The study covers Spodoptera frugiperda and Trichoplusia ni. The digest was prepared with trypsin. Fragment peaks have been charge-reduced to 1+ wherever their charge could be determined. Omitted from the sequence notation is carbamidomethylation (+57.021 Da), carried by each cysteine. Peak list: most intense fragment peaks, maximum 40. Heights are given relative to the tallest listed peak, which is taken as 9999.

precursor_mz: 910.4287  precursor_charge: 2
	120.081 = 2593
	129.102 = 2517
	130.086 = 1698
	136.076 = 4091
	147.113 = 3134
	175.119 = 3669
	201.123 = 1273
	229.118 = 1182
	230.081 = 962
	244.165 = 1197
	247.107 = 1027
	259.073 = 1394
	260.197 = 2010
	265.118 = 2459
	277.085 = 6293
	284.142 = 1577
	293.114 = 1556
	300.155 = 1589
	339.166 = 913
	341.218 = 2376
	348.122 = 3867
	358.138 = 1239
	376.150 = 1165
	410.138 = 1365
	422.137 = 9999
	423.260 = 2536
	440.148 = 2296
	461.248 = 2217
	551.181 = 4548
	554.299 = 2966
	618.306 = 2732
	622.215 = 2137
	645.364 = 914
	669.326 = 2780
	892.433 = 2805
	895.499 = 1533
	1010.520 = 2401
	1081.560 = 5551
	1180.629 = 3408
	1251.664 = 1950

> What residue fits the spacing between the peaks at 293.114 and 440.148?
The peaks are 147.034 apart, matching methionine (M) with oxidation with residue mass 147.035.

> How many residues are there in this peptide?
15 residues.

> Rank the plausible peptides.
EYM(ox)EAVADLIDMYLK (firm, 99%)

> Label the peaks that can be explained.
129.102 y(1)-H2O, 130.086 y(1)-NH3, 136.076 Y immonium, 147.113 y(1), 201.123 int DL-CO, 229.118 int DL, 259.073 int M(ox)E-H2O, 260.197 y(2), 265.118 a(2), 277.085 int M(ox)E, 293.114 b(2), 300.155 int EAV, 348.122 int M(ox)EA, 376.150 b(3)-CH4SO, 410.138 int DMY, 422.137 b(3)-H2O, 423.260 y(3), 440.148 b(3), 551.181 b(4)-H2O, 554.299 y(4), 622.215 b(5)-H2O, 669.326 y(5), 895.499 y(7), 1010.520 y(8), 1081.560 y(9), 1180.629 y(10), 1251.664 y(11)

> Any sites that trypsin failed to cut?
Zero missed sites.

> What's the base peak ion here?
The peak at m/z 422.137 belongs to b(3)-H2O, i.e. the first 3 residues (EYM), charge 1+ after loss of water.

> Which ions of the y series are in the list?
y1, y2, y3, y4, y5, y7, y8, y9, y10 and y11.

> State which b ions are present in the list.
b2 and b3.